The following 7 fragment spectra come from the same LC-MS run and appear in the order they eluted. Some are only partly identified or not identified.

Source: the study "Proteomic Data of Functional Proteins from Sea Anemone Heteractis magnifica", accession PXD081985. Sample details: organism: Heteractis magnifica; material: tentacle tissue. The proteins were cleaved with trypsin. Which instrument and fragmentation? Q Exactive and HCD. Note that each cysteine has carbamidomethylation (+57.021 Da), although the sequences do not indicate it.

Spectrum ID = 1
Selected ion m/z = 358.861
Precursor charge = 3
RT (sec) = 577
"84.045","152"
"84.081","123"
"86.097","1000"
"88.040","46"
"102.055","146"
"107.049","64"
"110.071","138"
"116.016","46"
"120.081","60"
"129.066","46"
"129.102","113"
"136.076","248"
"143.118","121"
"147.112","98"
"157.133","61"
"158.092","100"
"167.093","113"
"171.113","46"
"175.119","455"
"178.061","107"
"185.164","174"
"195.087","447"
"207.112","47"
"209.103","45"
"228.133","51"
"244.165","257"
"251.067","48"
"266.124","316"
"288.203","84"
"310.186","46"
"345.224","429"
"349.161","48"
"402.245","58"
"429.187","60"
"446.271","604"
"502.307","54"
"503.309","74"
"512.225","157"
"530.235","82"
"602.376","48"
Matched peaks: nothing assigned
ID: unknown

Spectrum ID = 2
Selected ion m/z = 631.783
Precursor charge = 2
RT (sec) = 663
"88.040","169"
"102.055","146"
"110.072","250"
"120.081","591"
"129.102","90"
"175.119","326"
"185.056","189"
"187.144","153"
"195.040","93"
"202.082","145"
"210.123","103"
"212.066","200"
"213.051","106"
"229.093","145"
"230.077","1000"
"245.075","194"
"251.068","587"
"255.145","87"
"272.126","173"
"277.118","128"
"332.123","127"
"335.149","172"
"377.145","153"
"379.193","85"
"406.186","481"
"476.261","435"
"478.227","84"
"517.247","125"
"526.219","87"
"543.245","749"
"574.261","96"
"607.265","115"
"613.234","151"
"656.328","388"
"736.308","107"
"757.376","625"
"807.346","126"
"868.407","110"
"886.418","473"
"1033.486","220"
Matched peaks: 175.119: y1 +R, 335.149: y2 +C, 406.186: y3 +A, 543.245: y4 +H, 656.328: y5 +L, 757.376: y6 +T, 379.193: y6^2+, 886.418: y7 +E, 1033.486: y8 +F, 517.247: y8^2+, 230.077: b2 +N(deam)N, 377.145: b3 +F, 526.219: y4-NH3, 868.407: y7-H2O, 212.066: b2-H2O, 213.051: b2-NH3, 88.040: a1, 202.082: a2, 277.118: internal-FE, 102.055: imm(E), 110.072: imm(H), 120.081: imm(F)
ID: N(deam)NFETLHACR, 0.90; NN(deam)FETLHACR, 0.05
The site of the modification is ambiguous.
Order not shown by the fragments: N1-N2

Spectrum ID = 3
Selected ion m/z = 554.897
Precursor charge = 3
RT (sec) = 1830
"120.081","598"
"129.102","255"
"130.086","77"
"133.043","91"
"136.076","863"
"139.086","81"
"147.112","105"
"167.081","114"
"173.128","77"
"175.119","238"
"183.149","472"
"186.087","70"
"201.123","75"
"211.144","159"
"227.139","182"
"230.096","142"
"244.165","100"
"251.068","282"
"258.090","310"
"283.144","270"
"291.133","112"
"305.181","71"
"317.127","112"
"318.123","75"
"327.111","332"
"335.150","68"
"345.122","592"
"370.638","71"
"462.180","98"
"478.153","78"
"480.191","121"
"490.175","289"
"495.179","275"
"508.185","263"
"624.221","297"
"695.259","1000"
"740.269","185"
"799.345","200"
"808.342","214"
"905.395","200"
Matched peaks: 175.119: y1 +R, 335.150: y2 +C, 495.179: y3 +C, 624.221: y4 +E, 695.259: y5 +A, 808.342: y6 +I, 905.395: y7 +P, 258.090: b2 +(+26)-CA, 345.122: b3 +S, 508.185: b4 +Y, 318.123: y2-NH3, 478.153: y3-NH3, 327.111: b3-H2O, 490.175: b4-H2O, 740.269: b6-H2O, 230.096: a2, 317.127: a3, 480.191: a4, 183.149: internal-PI-CO, 211.144: internal-PI, 133.043: imm(C(cam)), 136.076: imm(Y)
ID: (+26)-CASYYSPIAECCR, 0.90
Order not shown by the fragments: C1-A2, Y5-S6

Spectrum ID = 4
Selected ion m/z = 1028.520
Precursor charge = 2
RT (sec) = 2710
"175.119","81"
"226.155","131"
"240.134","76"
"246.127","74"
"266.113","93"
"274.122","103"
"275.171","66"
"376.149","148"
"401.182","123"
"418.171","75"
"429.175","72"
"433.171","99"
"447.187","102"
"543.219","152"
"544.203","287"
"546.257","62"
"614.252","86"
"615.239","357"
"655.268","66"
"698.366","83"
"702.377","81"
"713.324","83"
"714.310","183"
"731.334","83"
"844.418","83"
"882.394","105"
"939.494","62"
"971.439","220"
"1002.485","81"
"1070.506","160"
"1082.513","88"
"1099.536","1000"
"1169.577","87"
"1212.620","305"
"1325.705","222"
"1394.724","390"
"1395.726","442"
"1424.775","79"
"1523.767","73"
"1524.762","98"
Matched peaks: 175.119: y1 +R, 971.439: y8, 1070.506: y9 +V, 1169.577: y10 +V, 1394.724: y12 +PK, 1523.767: y13 +E, 418.171: b4, 240.134: b3-H2O, 1395.726: y12 M+1, 1524.762: y13 M+1
ID: GSICLEPKVVGPCTAYFR via the M+2 peak, 0.90
Order not shown by the fragments: G1-C4, P7-K8, G11-F17

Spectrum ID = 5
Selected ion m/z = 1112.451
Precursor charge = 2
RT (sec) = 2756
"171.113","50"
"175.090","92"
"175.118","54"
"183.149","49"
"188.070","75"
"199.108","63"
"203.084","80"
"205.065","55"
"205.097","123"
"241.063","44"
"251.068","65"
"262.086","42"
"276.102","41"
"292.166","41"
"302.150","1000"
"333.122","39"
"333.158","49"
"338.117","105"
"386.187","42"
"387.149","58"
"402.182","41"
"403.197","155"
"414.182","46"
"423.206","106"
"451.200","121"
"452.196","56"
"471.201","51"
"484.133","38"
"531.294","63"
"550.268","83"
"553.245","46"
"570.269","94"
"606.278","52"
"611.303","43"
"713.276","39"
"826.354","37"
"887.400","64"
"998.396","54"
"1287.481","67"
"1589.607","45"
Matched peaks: 205.097: y1 +W, 302.150: y2 +P, 403.197: y3 +T, 531.294: y4 +K, 203.084: b2 +AM, 414.182: b5-CH4SO, 471.201: b6-CH4SO, 570.269: b7-CH4SO, 175.090: a2, 171.113: internal-TP-CO, 199.108: internal-TP, 205.065: internal-GM(ox), 262.086: internal-GM(ox)G, 276.102: internal-AGM(ox), 292.166: internal-YK, 333.122: internal-AGM(ox)G, 452.196: internal-CYK, 484.133: internal-CCY, 553.245: internal-CYKT
ID: AMAGM(ox)GVCEGDLCCYKTPW via the M+2 peak, 0.85; AM(ox)AGMGVCEGDLCCYKTPW via the M+2 peak, 0.05
The site of the modification is ambiguous.
Order not shown by the fragments: A1-M2, A3-Y15

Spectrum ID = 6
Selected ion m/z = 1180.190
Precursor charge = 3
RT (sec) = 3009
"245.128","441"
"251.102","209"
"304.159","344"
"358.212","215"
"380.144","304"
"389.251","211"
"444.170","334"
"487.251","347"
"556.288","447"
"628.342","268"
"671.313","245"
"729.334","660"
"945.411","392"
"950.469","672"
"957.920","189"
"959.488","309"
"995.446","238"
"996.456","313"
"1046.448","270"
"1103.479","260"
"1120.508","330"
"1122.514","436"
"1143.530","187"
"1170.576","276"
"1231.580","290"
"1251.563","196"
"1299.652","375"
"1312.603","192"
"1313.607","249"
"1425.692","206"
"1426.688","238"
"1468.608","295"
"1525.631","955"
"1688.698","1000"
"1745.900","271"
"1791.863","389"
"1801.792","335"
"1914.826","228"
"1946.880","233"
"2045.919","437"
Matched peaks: 389.251: y3 +TLR, 950.469: y8, 1122.514: y10 +GN(deam), 1251.563: y11 +E, 1468.608: y13 +GC, 1525.631: y14 +G, 1688.698: y15 +Y, 1801.792: y16 +I, 2045.919: y18 +PF, 729.334: b5, 945.411: b7 +SE, 1046.448: b8 +T, 1103.479: b9 +G, 1231.580: b10 +K, 245.128: internal-PF, 358.212: internal-PFI
ID: RFYFDSETGKCTPFIYGGCEGN(deam)GNNFETLR via the M+1 peak, 0.90
Order not shown by the fragments: R1-D5, S6-E7, C11-T12, P13-F14, G18-C19, G21-N22, G23-E27, T28-R30

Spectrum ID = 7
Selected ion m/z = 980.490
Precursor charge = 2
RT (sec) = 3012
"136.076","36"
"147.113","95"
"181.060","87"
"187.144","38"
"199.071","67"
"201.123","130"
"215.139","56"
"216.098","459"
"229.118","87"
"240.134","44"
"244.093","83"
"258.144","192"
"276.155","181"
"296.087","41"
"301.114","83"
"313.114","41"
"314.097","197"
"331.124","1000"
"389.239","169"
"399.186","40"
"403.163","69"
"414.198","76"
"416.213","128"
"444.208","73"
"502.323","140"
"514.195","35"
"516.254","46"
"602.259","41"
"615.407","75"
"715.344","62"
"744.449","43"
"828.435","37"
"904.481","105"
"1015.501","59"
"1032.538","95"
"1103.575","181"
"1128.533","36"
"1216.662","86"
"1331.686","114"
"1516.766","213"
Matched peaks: nothing assigned
ID: no confident match